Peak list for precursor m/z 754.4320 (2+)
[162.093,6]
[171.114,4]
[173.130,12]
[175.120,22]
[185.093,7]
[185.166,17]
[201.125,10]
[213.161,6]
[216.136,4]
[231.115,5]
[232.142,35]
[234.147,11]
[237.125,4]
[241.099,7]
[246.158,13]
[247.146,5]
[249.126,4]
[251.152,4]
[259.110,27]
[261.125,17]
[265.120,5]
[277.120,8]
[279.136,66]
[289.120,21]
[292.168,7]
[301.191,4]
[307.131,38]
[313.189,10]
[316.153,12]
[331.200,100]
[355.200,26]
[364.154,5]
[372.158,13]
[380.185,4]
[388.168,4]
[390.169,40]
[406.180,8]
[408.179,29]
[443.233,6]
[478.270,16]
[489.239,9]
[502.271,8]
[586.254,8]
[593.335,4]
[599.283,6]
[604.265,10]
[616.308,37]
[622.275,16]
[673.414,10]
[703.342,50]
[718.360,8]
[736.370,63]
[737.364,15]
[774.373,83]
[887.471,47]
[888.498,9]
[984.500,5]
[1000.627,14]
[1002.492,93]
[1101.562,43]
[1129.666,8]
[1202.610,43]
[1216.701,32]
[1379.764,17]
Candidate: KYSELITGLQTVR 0.90
Molecular formula: C67H114N18O21
Theoretical neutral mass: 1506.8406 Da
Bond coverage: 5 of 12
Observed mass: 1506.849 Da
Fragment annotation:
ion	m/z
y1	175.120
b2	292.168
y9	1000.627
y10	1129.666
y11	1216.701
y12	1379.764

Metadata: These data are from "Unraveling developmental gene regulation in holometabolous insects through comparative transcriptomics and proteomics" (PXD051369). Organism of origin: Bombyx mori. Conditions of this sample: material: whole animal; time: egg, freshly laid (white); stage: egg. The protease here was trypsin. Note that the data were acquired on Orbitrap Exploris 480 with HCD fragmentation.